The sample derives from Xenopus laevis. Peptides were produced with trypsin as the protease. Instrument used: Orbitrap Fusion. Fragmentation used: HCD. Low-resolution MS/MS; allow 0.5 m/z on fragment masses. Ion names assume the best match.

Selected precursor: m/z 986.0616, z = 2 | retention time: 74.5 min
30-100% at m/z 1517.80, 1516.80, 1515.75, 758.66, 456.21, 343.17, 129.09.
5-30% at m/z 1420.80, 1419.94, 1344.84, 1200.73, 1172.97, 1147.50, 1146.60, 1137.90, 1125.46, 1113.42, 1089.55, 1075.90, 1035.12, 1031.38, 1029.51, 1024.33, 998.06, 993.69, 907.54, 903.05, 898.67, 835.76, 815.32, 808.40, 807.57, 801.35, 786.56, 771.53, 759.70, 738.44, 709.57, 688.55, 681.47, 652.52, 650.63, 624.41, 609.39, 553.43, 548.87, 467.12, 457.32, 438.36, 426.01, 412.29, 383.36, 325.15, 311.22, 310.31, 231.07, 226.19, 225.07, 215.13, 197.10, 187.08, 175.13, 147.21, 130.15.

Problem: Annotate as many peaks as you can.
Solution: y1 +K at 147.21 | y2 +Y at 310.31 | y5 +EAV at 609.39 | y10 at 1146.60 | y12 2+ +SQ at 681.47 | y14 +PG at 1515.75 | y14 2+ at 758.66 | b2 +TL at 215.13 | b3 +K at 343.17 | b4 +L at 456.21 | b5 +P at 553.43 | y1-H2O at 129.09 | b2-H2O at 197.10 | b3-H2O at 325.15 | b4-H2O at 438.36 | b13-H2O at 1344.84 | a2 at 187.08 | y7 or b8-H2O at 807.57 | b4 13C at 457.32 | y14 13C at 1516.80

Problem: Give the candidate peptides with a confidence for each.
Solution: TLKLPGSQPLEVVEAVYK
Posterior probability: 0.99

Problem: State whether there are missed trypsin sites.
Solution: 1 left uncut: after K3.

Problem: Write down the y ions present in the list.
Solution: y1, y2, y5, y10, y12 and y14.